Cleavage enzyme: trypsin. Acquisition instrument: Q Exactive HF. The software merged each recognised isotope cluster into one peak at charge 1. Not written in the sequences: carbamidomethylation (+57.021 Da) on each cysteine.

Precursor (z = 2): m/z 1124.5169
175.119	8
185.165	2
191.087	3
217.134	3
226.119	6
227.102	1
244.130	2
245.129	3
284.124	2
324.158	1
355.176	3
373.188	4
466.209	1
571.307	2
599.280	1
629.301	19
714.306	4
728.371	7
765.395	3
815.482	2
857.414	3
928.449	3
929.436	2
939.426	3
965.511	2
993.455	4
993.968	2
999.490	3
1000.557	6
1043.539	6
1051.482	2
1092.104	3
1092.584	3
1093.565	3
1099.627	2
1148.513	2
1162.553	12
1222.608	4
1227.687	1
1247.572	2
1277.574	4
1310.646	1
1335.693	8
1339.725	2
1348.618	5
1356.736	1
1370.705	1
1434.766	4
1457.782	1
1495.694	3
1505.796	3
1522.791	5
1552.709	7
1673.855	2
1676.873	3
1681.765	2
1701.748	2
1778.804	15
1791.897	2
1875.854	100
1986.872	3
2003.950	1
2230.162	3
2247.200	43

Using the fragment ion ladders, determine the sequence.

The precursor at m/z 1124.5169 with charge 2+ has a neutral mass of 2247.019 Da.

From the C-terminus, the y series, with water plus one proton (19.018) as its origin:
y1 175.119: +156.101 = R
y? 629.301: +454.182 = a gap of unknown composition
y? 728.371: +99.070 = V
y? 857.414: +129.043 = E
y? 928.449: +71.035 = A
y? 999.490: +71.041 = A
y? 1162.553: +163.063 = Y
y? 1277.574: +115.021 = D
y? 1348.618: +71.044 = A
y? 1495.694: +147.076 = F
y? 1552.709: +57.015 = G
y? 1681.765: +129.056 = E
y? 1778.804: +97.039 = P
y? 1875.854: +97.050 = P
Last y -> MH+ (whole peptide): 372.17 = a gap consistent with W + W

b ladder from the N-terminus, baseline proton = 1.007:
b2 245.129: +244.122 = a gap that may be F + P, or L/I + M (this step gives no order)
b3 373.188: +128.059 = Q

Reading, N- to C-terminus: <gap 244.122>QPPEGFADYAAEV<gap 454.182>R (unresolved stretches are given as masses).

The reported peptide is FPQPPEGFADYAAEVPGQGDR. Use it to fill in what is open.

Gap 244.122 -> FP (244.121)
Gap 454.182 -> PGQGD (454.181)
Its calculated mass is 2247.023 Da, and the precursor gives 2247.019.

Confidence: 99%
Peak assignments: 1875.85: y18, 629.30: y6, 1778.80: y17, 1162.55: y11, 175.12: y1, 1552.71: y15, 728.37: y7, 226.12: internal PQ, 1348.62: y13, 373.19: b3, 993.46: y19-H2O++, 1277.57: y12, 355.18: b3-H2O, 217.13: a2, 999.49: y10, 928.45: y9, 245.13: b2, 857.41: y8, 1495.69: y14, 1681.77: y16, 284.12: internal PEG, 324.16: internal PPE, 227.10: internal PE